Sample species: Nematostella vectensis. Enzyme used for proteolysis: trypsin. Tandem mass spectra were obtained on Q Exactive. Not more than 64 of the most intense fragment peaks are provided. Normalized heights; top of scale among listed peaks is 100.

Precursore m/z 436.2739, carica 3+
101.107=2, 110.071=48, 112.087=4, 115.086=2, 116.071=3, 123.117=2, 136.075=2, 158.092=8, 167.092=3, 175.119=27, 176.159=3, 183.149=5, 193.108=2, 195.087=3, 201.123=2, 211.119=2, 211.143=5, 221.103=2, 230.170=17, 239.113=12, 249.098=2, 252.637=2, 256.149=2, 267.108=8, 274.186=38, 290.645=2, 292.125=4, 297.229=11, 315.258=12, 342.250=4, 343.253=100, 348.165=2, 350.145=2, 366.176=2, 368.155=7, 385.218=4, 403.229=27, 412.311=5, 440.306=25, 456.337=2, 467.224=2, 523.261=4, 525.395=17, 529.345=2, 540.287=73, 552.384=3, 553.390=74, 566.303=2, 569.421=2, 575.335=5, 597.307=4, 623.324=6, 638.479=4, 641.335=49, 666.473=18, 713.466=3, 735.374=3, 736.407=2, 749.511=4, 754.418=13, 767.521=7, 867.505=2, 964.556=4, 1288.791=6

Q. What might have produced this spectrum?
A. (+229.16)-LPLLTHEVR
ID confidence: 99%

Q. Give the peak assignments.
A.
mz,ion
175.119,y1
274.186,y2
403.229,y3
540.287,y4
641.335,y5
754.418,y6
867.505,y7
964.556,y8
343.253,b1
440.306,b2
553.390,b3
666.473,b4
767.521,b5
158.092,y1-NH3
385.218,y3-H2O
523.261,y4-NH3
623.324,y5-H2O
736.407,y6-H2O
749.511,b5-H2O
315.258,a1
412.311,a2
525.395,a3
638.479,a4
183.149,int(PL-CO)
211.119,int(TH-CO)
211.143,int(PL)
221.103,int(TH-H2O)
239.113,int(TH)
249.098,int(HE-H2O)
267.108,int(HE)
348.165,int(HEV-H2O)
350.145,int(THE-H2O)
366.176,int(HEV)
368.155,int(THE)
467.224,int(THEV)
110.071,H immonium
112.087,R-NH3 immonium
230.170,cleaved tag

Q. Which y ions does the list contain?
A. y1, y2, y3, y4, y5, y6, y7 and y8.

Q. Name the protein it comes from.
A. ATPase ASNA1 homolog (v1g161623, A7RQM5), residues 308 to 316.

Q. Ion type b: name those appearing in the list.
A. b1, b2, b3, b4 and b5.

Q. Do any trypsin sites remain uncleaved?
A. There are none.